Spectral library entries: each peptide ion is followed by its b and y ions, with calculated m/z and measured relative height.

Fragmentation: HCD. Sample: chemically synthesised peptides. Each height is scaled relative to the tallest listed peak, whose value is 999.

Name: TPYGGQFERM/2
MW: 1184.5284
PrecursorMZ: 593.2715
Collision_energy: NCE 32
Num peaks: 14
199.108 310 b2
306.159 70 y2
362.171 50 b3
419.193 20 b4
435.202 40 y3
494.221 40 y8(2+)
518.746 20 b9(2+)
542.748 500 y9(2+)
582.270 130 y4
710.329 50 y5
767.350 200 y6
824.372 999 y7
987.435 799 y8
1084.488 70 y9

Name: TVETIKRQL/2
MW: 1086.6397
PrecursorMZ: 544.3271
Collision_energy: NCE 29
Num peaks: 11
201.123 599 b2
330.166 133 b3
379.748 133 y6(2+)
416.262 133 y3
431.214 133 b4
444.269 733 y7(2+)
478.780 133 b8(2+)
493.803 200 y8(2+)
657.441 200 y5
758.488 466 y6
887.531 999 y7

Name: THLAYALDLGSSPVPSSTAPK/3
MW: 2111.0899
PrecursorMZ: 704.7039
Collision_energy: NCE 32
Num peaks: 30
147.113 40 y1
239.114 190 b2
244.166 170 y2
315.203 40 y3
344.187 170 y7(2+)
352.198 190 b3
385.713 40 b7(2+)
423.235 160 b4
442.248 50 y9(2+)
443.227 120 b8(2+)
485.764 40 y10(2+)
499.769 40 b9(2+)
503.282 40 y5
528.280 40 b10(2+)
571.796 10 b11(2+)
586.298 160 b5
590.314 50 y6
657.336 350 b6
687.367 999 y7
770.420 160 b7
786.436 70 y8
883.488 629 y9
885.446 629 b8
970.520 110 y10
998.531 70 b9
1055.552 70 b10
1057.552 60 y11
1114.574 100 y12
1142.584 10 b11
1229.616 10 b12

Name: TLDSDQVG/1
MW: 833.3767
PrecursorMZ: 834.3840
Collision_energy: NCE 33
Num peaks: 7
215.139 999 b2
303.166 120 y3
330.166 799 b3
417.198 280 b4
532.225 669 b5
660.284 480 b6
759.352 160 b7

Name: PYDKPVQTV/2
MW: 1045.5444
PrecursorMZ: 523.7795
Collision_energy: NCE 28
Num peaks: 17
118.086 170 y1
219.134 839 y2
261.123 380 b2
347.193 120 y3
350.687 20 b6(2+)
376.150 230 b3
414.716 250 b7(2+)
465.240 549 b8(2+)
504.245 350 b4
543.314 380 y5
601.298 50 b5
671.409 170 y6
700.366 310 b6
786.436 999 y7
828.425 639 b7
929.473 170 b8
949.499 939 y8

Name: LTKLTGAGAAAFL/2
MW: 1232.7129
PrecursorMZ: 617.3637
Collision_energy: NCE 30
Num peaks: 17
132.102 130 y1
215.139 140 b2
279.170 999 y2
343.234 40 b3
350.207 50 y3
407.245 280 b9(2+)
442.764 300 b10(2+)
456.318 100 b4
478.282 130 b11(2+)
557.366 80 b5
685.424 80 b7
742.446 90 b8
813.483 280 b9
884.520 340 b10
955.557 859 b11
1102.625 100 b12
1120.636 50 y12